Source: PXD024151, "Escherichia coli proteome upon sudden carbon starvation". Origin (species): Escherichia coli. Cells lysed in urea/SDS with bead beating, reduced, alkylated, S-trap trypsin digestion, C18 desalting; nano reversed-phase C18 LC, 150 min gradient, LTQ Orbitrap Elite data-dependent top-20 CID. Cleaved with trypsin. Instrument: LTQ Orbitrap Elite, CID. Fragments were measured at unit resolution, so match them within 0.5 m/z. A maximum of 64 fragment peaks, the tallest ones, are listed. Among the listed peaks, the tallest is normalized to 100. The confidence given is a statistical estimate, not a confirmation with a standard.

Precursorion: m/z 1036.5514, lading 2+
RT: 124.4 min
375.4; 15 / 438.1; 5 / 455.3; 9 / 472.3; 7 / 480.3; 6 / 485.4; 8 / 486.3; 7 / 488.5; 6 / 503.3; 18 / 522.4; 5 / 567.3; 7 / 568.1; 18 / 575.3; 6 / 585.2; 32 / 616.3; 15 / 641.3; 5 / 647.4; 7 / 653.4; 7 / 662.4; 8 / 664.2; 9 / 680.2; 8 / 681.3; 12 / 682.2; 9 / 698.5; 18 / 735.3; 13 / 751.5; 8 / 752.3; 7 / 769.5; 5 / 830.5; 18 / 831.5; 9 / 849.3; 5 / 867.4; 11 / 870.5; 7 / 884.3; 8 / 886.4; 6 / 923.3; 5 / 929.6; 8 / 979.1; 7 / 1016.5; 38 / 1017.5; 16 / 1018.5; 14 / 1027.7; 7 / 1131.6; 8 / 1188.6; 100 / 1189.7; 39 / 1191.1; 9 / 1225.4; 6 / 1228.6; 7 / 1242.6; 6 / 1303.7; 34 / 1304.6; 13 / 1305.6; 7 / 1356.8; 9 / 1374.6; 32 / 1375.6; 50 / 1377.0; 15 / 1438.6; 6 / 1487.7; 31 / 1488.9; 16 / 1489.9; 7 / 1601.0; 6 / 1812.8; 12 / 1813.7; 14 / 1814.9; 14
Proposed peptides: {"DANGNLLADGDSVTIIKDLK": "99%"}
Molecular formula: C88H150N24O33 | Monoisotopic mass: 2071.0797 Da | Bond coverage: 15 of 19 | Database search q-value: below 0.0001 | Precursor neutral mass: 2071.088 Da
Explained peaks:
375.4; 15 = y3 / 438.1; 5 = n/a / 455.3; 9 = n/a / 472.3; 7 = b5 / 480.3; 6 = n/a / 485.4; 8 = n/a / 486.3; 7 = n/a / 488.5; 6 = n/a / 503.3; 18 = y4 / 522.4; 5 = n/a / 567.3; 7 = b6-H2O / 568.1; 18 = b6-NH3 / 575.3; 6 = n/a / 585.2; 32 = b6 / 616.3; 15 = y5 / 641.3; 5 = n/a / 647.4; 7 = n/a / 653.4; 7 = n/a / 662.4; 8 = n/a / 664.2; 9 = n/a / 680.2; 8 = b7-H2O / 681.3; 12 = b7-NH3 / 682.2; 9 = n/a / 698.5; 18 = b7 / 735.3; 13 = n/a / 751.5; 8 = b8-H2O / 752.3; 7 = n/a / 769.5; 5 = b8 / 830.5; 18 = y7 / 831.5; 9 = y7+i / 849.3; 5 = n/a / 867.4; 11 = b9-NH3 / 870.5; 7 = n/a / 884.3; 8 = b9 / 886.4; 6 = y17(2+) / 923.3; 5 = b10-H2O / 929.6; 8 = y8 / 979.1; 7 = y19(2+) / 1016.5; 38 = y9 / 1017.5; 16 = y9+i / 1018.5; 14 = n/a / 1027.7; 7 = precursor-H2O(2+) / 1131.6; 8 = y10 / 1188.6; 100 = y11 / 1189.7; 39 = y11+i / 1191.1; 9 = n/a / 1225.4; 6 = b13-NH3 / 1228.6; 7 = n/a / 1242.6; 6 = b13 / 1303.7; 34 = y12 / 1304.6; 13 = y12+i / 1305.6; 7 = n/a / 1356.8; 9 = y13-H2O / 1374.6; 32 = y13 / 1375.6; 50 = n/a / 1377.0; 15 = n/a / 1438.6; 6 = b15-H2O / 1487.7; 31 = y14 / 1488.9; 16 = y14+i / 1489.9; 7 = n/a / 1601.0; 6 = y15 / 1812.8; 12 = b18 / 1813.7; 14 = b18+i / 1814.9; 14 = n/a